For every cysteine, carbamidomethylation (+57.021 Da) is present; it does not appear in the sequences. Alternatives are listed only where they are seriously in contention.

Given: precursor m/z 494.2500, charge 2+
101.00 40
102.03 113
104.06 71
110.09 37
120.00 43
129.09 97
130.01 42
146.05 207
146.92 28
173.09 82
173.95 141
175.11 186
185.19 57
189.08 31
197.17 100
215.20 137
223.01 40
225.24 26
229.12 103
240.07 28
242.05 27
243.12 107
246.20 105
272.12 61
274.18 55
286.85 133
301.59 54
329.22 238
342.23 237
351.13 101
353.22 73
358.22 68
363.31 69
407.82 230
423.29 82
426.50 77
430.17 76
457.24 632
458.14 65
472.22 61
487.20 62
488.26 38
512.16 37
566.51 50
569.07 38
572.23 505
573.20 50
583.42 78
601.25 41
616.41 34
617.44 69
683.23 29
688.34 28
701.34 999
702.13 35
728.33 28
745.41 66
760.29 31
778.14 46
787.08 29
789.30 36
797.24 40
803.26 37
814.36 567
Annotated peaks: y(1)+ (175.11), y(2)+ (272.12), y(3)+ (329.22), y(4)+ (457.24), y(4)++ (229.12), y(5)+ (572.23), y(5)++ (286.85), y(6)+ (701.34), y(6)++ (351.13), y(7)+ (814.36), y(7)++ (407.82), b(1)+ (173.95), y(6)-H2O+ (683.23), y(6)-H2O++ (342.23), a(1)+ (146.05), immonium M (104.06), y(4)+ isotope (458.14), y(5)+ isotope (573.20)
Possible peptides:
#1 [Acetyl]-MIEDKGPR (almost certain)
PTMs: acetylation on the N-terminus
Error: -0.1 ppm
Intensity explained: 64%
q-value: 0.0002
Residues the ladder does not order: none

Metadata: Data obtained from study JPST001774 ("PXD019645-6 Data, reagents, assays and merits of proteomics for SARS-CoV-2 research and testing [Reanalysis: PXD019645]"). Proteins were subjected to digestion with trypsin. Mass spectrometer used: Orbitrap Fusion Lumos. Expect fragment mass errors of up to 0.5 m/z.